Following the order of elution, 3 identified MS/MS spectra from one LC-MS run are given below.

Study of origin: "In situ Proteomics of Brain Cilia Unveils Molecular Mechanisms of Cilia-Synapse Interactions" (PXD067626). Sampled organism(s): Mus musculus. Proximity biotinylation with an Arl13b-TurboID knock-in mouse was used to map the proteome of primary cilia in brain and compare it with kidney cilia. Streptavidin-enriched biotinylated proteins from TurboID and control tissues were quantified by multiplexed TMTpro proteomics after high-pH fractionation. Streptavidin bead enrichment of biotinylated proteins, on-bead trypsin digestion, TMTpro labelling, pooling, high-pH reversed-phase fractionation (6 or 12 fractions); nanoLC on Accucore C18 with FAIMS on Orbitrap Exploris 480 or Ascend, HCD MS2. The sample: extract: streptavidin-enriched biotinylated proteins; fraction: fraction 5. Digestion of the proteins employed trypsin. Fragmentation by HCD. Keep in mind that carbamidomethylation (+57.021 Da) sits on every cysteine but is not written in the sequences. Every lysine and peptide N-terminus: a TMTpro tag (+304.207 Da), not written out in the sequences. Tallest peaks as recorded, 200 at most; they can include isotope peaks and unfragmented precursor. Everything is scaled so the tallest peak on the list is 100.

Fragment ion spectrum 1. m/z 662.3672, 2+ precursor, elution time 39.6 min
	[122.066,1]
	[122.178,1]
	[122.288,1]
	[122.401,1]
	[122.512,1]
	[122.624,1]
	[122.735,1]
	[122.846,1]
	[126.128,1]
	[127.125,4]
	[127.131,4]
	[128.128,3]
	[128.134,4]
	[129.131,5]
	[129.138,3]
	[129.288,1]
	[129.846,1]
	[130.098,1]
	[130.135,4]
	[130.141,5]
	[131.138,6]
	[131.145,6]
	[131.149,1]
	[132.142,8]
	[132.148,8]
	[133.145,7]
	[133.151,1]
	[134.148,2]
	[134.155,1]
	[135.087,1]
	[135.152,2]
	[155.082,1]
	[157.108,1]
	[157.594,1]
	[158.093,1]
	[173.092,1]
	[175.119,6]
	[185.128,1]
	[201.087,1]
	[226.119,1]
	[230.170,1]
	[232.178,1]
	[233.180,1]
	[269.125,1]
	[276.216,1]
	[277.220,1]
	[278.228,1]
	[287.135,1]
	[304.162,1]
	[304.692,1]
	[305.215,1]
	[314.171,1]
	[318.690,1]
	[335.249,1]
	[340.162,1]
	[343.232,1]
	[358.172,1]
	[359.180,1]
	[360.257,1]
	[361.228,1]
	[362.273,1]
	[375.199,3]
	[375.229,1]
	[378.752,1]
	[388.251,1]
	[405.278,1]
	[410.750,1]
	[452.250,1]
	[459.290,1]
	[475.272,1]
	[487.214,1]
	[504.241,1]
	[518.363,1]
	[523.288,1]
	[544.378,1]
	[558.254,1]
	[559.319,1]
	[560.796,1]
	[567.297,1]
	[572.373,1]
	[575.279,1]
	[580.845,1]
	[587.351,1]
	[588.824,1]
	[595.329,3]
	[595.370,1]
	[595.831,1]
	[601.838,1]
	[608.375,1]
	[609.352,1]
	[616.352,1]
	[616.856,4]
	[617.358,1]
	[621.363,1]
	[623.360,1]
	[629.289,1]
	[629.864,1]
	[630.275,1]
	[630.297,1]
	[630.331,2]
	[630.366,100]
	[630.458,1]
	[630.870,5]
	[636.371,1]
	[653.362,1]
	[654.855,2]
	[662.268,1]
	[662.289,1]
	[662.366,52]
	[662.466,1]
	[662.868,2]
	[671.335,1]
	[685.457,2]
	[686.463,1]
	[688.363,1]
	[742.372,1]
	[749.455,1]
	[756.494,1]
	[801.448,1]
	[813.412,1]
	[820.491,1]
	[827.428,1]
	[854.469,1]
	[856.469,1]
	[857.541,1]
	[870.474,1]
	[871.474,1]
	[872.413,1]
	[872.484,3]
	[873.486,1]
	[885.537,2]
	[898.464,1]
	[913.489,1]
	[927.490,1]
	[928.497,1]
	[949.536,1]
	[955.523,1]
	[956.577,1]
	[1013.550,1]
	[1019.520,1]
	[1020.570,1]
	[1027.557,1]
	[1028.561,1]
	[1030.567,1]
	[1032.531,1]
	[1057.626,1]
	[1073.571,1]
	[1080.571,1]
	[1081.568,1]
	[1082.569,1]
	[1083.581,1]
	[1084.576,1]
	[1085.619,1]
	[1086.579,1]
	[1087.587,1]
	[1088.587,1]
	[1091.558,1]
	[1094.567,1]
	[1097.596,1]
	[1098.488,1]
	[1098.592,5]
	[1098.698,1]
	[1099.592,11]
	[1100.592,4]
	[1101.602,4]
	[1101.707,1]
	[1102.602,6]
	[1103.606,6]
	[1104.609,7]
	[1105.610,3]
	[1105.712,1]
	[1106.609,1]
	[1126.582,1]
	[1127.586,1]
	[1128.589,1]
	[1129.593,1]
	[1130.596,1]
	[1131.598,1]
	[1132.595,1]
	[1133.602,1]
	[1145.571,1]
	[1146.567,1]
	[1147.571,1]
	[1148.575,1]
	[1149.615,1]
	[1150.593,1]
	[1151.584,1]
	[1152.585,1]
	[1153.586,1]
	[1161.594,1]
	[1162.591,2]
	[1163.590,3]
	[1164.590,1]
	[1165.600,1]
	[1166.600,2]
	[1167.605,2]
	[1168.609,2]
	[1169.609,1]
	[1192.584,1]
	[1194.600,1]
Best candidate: M[Oxidation]ALLAEAER (prob. 85%)
Mods: oxidation on M1 | Calculated monoisotopic mass: 1322.7189 Da | Source protein: Alpha-soluble NSF attachment protein (Napa, Q9DB05) | Location: 11-19 | Order taken from the database: none
Ions assigned:
126.128: reporter ion
127.125: reporter ion
127.131: reporter ion
128.128: reporter ion
128.134: reporter ion
129.131: reporter ion
129.138: reporter ion
130.135: reporter ion
130.141: reporter ion
131.138: reporter ion
131.145: reporter ion
131.149: reporter ion
132.142: reporter ion
132.148: reporter ion
133.145: reporter ion
133.151: reporter ion
134.148: reporter ion
134.155: reporter ion
135.152: reporter ion
157.108: y(1)-H2O
158.093: y(1)-NH3
175.119: y(1)
287.135: y(2)-NH3
304.162: y(2)
305.215: whole tag
358.172: y(3)-NH3
375.199: y(3)
452.250: b(1)
459.290: b(2)-CH4SO
487.214: y(4)-NH3
504.241: y(4)
523.288: b(2)
558.254: y(5)-NH3
572.373: b(3)-CH4SO
575.279: y(5)
608.375: a(3)
630.366: prec-CH4SO^2
630.870: prec-CH4SO^2+i
636.371: b(3)
653.362: prec-H2O^2
662.366: prec^2
662.868: prec^2+i
671.335: y(6)-NH3
685.457: b(4)-CH4SO
686.463: b(4)-CH4SO+i
688.363: y(6)
749.455: b(4)
756.494: b(5)-CH4SO
801.448: y(7)
820.491: b(5)
854.469: y(8)-H2O
872.484: y(8)
873.486: y(8)+i
885.537: b(6)-CH4SO
949.536: b(6)
956.577: b(7)-CH4SO
1020.570: b(7)
1085.619: b(8)-CH4SO
1131.598: b(8)-H2O
1132.595: b(8)-H2O+i
1133.602: b(8)-H2O+2i
1149.615: b(8)

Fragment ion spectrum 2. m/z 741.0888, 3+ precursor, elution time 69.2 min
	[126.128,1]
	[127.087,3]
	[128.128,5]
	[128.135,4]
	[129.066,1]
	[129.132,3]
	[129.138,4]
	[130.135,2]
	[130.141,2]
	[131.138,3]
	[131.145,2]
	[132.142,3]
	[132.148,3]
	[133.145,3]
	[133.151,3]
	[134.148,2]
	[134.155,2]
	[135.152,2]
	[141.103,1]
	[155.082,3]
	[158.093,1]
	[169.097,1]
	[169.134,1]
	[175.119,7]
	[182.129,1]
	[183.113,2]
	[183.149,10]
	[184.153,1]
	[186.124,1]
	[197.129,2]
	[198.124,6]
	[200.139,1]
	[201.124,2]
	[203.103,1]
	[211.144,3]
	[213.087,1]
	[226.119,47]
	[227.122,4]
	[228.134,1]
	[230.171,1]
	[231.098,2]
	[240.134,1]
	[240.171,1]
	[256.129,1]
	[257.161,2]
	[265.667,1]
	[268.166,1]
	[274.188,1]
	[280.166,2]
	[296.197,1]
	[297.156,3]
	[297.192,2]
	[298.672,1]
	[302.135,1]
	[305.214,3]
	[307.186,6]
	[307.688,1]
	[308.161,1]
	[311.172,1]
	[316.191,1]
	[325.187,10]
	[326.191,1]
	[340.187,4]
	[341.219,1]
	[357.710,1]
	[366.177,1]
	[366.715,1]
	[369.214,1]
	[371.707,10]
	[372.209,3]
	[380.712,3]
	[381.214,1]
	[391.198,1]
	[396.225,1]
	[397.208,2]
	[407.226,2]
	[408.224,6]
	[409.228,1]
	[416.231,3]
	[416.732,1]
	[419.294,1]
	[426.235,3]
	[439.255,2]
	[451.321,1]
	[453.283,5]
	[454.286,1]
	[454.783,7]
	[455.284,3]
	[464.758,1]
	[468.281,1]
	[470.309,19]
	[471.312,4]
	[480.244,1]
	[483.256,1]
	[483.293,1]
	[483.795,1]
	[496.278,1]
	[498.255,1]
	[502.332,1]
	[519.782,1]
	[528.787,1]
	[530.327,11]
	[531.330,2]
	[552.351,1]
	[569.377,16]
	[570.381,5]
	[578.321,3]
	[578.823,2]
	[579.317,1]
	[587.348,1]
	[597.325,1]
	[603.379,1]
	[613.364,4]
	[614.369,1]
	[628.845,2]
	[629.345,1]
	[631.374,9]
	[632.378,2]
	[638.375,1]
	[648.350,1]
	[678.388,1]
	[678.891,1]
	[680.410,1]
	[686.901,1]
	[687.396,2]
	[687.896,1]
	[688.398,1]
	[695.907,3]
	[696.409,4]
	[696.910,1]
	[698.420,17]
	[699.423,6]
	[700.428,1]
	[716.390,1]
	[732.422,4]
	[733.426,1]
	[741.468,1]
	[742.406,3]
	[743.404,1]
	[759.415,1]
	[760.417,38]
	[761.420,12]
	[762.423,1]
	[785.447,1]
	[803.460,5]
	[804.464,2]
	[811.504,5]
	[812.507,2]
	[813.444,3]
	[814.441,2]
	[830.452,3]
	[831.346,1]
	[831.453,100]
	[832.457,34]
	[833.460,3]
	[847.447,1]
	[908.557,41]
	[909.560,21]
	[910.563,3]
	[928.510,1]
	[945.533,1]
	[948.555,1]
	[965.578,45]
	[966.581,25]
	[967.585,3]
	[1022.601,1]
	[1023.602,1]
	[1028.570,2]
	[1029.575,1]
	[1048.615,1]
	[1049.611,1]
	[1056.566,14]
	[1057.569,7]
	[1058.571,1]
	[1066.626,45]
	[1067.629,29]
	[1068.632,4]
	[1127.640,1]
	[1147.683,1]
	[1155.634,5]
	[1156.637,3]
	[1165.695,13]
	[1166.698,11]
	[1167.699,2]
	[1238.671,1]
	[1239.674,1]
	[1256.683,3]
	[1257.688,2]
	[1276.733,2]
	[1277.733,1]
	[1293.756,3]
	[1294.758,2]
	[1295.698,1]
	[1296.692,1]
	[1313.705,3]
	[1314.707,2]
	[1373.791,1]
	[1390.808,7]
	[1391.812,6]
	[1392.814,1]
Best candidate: PQTEAPQVTGPIEVPVVR (prob. 99%)
Mods: only the fixed ones | Calculated monoisotopic mass: 2220.2439 Da | Source protein: Cysteine-rich protein 2 (Crip2, Q9DCT8) | Location: 80-97 | Order taken from the database: P1-Q2, P15-V16
Ions assigned:
126.128: reporter ion
127.087: internal GP-CO
128.128: reporter ion
128.135: reporter ion
129.132: reporter ion
129.138: reporter ion
130.135: reporter ion
130.141: reporter ion
131.138: reporter ion
131.145: reporter ion
132.142: reporter ion
132.148: reporter ion
133.145: reporter ion
133.151: reporter ion
134.148: reporter ion
134.155: reporter ion
135.152: reporter ion
141.103: internal AP-CO
155.082: internal GP
158.093: y(1)-NH3
169.097: internal AP
169.134: internal VP-CO
175.119: y(1)
183.113: internal VT-H2O
183.149: internal PI-CO
184.153: internal PI-CO+i
197.129: internal VP
198.124: internal PQ-CO
200.139: internal QV-CO
201.124: internal VT
203.103: internal TE-CO
211.144: internal PI
213.087: internal TE-H2O
226.119: internal PQ
227.122: internal PQ+i
228.134: internal QV
231.098: internal TE
256.129: internal TGP
257.161: y(2)-NH3
268.166: internal GPI
274.188: y(2)
296.197: internal VPV
297.156: internal APQ
302.135: internal TEA
305.214: whole tag
325.187: internal PQV
326.191: internal PQV+i
340.187: internal PIE
369.214: internal TGPI
396.225: internal APQV
397.208: internal GPIE
426.235: internal PQVT
439.255: internal PIEV
453.283: y(4)-NH3
454.286: y(4)-NH3+i
454.783: y(8)^2
455.284: y(8)^2+i
470.309: y(4)
471.312: y(4)+i
483.256: internal PQVTG
483.293: y(9)^2
483.795: y(9)^2+i
502.332: a(2)
530.327: b(2)
531.330: b(2)+i
552.351: y(5)-NH3
569.377: y(5)
570.381: y(5)+i
603.379: a(3)
613.364: b(3)-H2O
614.369: b(3)-H2O+i
631.374: b(3)
632.378: b(3)+i
638.375: y(12)-H2O^2
680.410: y(6)-H2O
686.901: y(13)-H2O^2
687.396: y(13)-NH3^2
687.896: y(13)-NH3^2+i
688.398: y(13)-NH3^2+2i
695.907: y(13)^2
696.409: y(13)^2+i
696.910: y(13)^2+2i
698.420: y(6)
699.423: y(6)+i
700.428: y(6)+2i
732.422: a(4)
733.426: a(4)+i
760.417: b(4)
761.420: b(4)+i
762.423: b(4)+2i
803.460: a(5)
804.464: a(5)+i
811.504: y(7)
812.507: y(7)+i
813.444: b(5)-H2O
814.441: b(5)-H2O+i
831.453: b(5)
832.457: b(5)+i
833.460: b(5)+2i
908.557: y(8)
909.560: y(8)+i
910.563: y(8)+2i
928.510: b(6)
948.555: y(9)-NH3
965.578: y(9)
966.581: y(9)+i
967.585: y(9)+2i
1028.570: a(7)
1029.575: a(7)+i
1048.615: y(10)-H2O
1049.611: y(10)-H2O+i
1056.566: b(7)
1057.569: b(7)+i
1058.571: b(7)+2i
1066.626: y(10)
1067.629: y(10)+i
1068.632: y(10)+2i
1127.640: a(8)
1147.683: y(11)-H2O
1155.634: b(8)
1156.637: b(8)+i
1165.695: y(11)
1166.698: y(11)+i
1167.699: y(11)+2i
1238.671: b(9)-H2O
1239.674: b(9)-H2O+i
1256.683: b(9)
1257.688: b(9)+i
1276.733: y(12)-NH3
1277.733: y(12)-NH3+i
1293.756: y(12)
1294.758: y(12)+i
1295.698: b(10)-H2O
1296.692: b(10)-H2O+i
1313.705: b(10)
1314.707: b(10)+i
1373.791: y(13)-NH3
1390.808: y(13)
1391.812: y(13)+i
1392.814: y(13)+2i

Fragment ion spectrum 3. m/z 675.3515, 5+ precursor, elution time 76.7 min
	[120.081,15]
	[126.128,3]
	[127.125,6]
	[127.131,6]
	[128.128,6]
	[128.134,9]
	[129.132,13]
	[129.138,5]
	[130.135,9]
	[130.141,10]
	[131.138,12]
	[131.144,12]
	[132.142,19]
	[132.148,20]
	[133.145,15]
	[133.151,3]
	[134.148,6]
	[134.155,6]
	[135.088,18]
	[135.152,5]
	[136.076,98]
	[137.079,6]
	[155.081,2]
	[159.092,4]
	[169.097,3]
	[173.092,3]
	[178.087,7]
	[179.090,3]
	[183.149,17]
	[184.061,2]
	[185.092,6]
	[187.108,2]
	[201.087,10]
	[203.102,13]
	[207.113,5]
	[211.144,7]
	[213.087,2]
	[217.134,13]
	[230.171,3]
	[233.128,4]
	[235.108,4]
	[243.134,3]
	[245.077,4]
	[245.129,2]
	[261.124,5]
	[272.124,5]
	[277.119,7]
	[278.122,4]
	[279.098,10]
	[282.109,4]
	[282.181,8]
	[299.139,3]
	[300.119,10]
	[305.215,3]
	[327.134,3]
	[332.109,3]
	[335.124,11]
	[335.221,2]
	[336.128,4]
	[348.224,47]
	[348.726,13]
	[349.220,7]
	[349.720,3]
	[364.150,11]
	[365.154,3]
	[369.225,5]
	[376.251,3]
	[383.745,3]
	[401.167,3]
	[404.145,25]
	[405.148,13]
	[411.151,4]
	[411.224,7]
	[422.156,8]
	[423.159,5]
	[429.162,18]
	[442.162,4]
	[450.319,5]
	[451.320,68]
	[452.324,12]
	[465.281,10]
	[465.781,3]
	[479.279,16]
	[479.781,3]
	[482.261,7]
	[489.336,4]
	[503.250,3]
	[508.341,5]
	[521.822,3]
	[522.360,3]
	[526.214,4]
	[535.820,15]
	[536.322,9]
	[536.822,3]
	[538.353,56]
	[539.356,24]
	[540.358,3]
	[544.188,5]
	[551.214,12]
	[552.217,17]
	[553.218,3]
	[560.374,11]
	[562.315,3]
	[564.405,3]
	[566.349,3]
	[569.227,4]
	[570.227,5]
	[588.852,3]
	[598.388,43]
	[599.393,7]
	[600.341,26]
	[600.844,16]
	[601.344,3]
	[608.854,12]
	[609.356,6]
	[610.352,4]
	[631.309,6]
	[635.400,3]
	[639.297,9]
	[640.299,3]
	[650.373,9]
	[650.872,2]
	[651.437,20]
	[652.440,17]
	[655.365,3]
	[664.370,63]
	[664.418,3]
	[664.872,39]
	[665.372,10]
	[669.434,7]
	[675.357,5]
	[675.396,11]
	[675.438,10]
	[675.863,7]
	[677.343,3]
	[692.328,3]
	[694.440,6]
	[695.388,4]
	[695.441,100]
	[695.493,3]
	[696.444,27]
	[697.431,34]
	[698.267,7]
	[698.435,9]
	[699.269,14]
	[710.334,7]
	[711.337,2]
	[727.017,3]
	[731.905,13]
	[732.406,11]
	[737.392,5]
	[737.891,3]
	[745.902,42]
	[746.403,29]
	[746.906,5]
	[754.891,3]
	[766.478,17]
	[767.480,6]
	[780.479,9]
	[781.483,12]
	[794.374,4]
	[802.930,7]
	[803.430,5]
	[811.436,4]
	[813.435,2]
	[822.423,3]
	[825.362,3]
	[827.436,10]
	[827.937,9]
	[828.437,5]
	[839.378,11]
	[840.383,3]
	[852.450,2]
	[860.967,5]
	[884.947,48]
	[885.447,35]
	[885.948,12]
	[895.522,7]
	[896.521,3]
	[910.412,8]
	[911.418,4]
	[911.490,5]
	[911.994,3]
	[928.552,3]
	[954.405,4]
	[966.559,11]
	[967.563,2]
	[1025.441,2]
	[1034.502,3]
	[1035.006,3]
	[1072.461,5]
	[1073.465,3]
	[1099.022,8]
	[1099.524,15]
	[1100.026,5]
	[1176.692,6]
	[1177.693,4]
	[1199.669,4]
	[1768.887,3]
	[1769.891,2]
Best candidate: ALAHPYLEQYYDPSDEPIAEAPFK (prob. 99%)
Mods: only the fixed ones | Calculated monoisotopic mass: 3371.7211 Da | Source protein: Mitogen-activated protein kinase 1 (Mapk1, P63085) | Location: 305-328 | Order taken from the database: P5-Y6, P13-D15, P17-I18
Ions assigned:
120.081: immonium F
126.128: reporter ion
127.125: reporter ion
127.131: reporter ion
128.128: reporter ion
128.134: reporter ion
129.132: reporter ion
129.138: reporter ion
130.135: reporter ion
130.141: reporter ion
131.138: reporter ion
131.144: reporter ion
132.142: reporter ion
132.148: reporter ion
133.145: reporter ion
133.151: reporter ion
134.148: reporter ion
134.155: reporter ion
135.152: reporter ion
136.076: immonium Y
137.079: immonium Y+i
169.097: internal AP
173.092: internal AE-CO
183.149: internal PI-CO
185.092: internal PS
201.087: internal AE
211.144: internal PI
213.087: internal DP
217.134: internal PF-CO
233.128: internal PY-CO
243.134: internal LE
245.077: internal DE
245.129: internal PF
261.124: internal PY
272.124: internal AEA
279.098: internal YD
282.109: internal DPS-H2O
282.181: internal PIA
299.139: internal YY-CO
300.119: internal DPS
305.215: whole tag
327.134: internal YY
332.109: internal SDE
348.224: y(3)^2
348.726: y(3)^2+i
349.220: b(4)^2
349.720: b(4)^2+i
376.251: b(1)
383.745: y(4)^2
411.224: internal EPIA
429.162: internal PSDE
442.162: internal YYD
451.320: y(1)
452.324: y(1)+i
479.279: b(6)^2
479.781: b(6)^2+i
482.261: internal PIAEA
489.336: b(2)
503.250: internal PYLE
526.214: internal PSDEP
535.820: b(7)^2
536.322: b(7)^2+i
536.822: b(7)^2+2i
560.374: b(3)
588.852: y(8)^2
598.388: y(2)
599.393: y(2)+i
600.341: b(8)^2
600.844: b(8)^2+i
601.344: b(8)^2+2i
631.309: internal PYLEQ
639.297: internal PSDEPI
640.299: internal PSDEPI+i
655.365: b(9)-H2O^2
664.370: b(9)^2
664.872: b(9)^2+i
665.372: b(9)^2+2i
669.434: a(4)
695.441: y(3)
696.444: y(3)+i
697.431: b(4)
698.435: b(4)+i
737.392: b(10)-NH3^2
737.891: b(10)-NH3^2+i
745.902: b(10)^2
746.403: b(10)^2+i
746.906: b(10)^2+2i
766.478: y(4)
767.480: y(4)+i
794.374: internal PYLEQY
802.930: y(12)^2
803.430: y(12)^2+i
827.436: b(11)^2
827.937: b(11)^2+i
828.437: b(11)^2+2i
884.947: b(12)^2
885.447: b(12)^2+i
885.948: b(12)^2+2i
895.522: y(5)
896.521: y(5)+i
966.559: y(6)
967.563: y(6)+i
1034.502: b(15)^2
1035.006: b(15)^2+i
1099.022: b(16)^2
1099.524: b(16)^2+i
1100.026: b(16)^2+2i
1176.692: y(8)
1177.693: y(8)+i
1199.669: b(8)
1768.887: b(12)
1769.891: b(12)+i